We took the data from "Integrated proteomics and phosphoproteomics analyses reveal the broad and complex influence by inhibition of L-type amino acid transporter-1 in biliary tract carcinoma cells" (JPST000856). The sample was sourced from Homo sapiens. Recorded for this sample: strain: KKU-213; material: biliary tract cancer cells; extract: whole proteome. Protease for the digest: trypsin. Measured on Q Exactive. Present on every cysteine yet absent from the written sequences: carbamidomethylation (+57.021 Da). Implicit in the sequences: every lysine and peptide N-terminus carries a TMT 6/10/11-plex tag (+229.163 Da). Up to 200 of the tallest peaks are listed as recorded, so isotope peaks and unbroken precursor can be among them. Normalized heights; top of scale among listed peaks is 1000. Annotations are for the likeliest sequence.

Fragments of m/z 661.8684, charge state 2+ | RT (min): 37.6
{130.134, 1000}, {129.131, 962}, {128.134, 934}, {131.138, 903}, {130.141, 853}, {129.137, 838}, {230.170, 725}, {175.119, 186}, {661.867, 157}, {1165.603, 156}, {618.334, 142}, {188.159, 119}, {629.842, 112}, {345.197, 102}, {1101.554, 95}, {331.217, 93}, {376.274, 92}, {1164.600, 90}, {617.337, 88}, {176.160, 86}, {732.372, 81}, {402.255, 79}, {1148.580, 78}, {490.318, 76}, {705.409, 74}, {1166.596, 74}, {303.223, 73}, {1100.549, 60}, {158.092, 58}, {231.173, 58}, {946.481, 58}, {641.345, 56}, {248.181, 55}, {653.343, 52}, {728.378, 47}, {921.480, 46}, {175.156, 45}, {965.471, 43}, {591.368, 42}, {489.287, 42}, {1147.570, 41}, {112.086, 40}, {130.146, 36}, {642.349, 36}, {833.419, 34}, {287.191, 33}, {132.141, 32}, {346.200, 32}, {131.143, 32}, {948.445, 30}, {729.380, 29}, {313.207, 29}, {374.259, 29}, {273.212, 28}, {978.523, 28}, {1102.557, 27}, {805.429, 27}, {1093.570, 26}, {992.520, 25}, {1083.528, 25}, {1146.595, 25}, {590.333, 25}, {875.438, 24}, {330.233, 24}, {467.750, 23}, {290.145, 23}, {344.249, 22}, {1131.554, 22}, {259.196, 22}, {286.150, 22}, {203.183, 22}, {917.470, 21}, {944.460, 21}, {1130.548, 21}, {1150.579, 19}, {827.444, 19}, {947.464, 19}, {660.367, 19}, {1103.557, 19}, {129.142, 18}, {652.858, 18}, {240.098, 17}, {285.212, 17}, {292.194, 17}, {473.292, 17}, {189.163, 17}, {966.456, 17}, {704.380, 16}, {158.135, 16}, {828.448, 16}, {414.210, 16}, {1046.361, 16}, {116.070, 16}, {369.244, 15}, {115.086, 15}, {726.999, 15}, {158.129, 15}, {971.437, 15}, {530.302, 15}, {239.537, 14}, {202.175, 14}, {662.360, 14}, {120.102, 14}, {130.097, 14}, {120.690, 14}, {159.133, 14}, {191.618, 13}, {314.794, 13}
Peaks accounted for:
y1: 376.274
y2: 490.318
y3: 591.368
y4: 705.409
y6: 921.480
y7: 992.520
b1: 331.217
b2: 402.255
b3: 489.287
b4: 618.334
b5: 732.372
b6: 833.419
b7: 947.464
y2-NH3: 473.292
a1: 303.223
a2: 374.259
a4: 590.333
a5: 704.380
a6: 805.429
precursor-H2O^2: 652.858
precursor^2: 661.867
intact tag: 230.170
tag reporter: 128.134
tag reporter: 129.131
tag reporter: 129.137
tag reporter: 129.142
tag reporter: 130.134
tag reporter: 130.141
tag reporter: 130.146
tag reporter: 131.138
tag reporter: 131.143
tag reporter iso1: 132.141
intact tag iso1: 231.173
Candidate: TASENTNK
Assignment confidence: 0.99
Mods: only the fixed ones
Elemental formula: C49[13C]8H97N13[15N]2O20
Theoretical neutral mass: 1321.7243 Da
Mass error: -1.6 ppm
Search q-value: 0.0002
From protein: Uveal autoantigen with coiled-coil domains and ankyrin repeats (UACA, Q9BZF9)
Species: Homo sapiens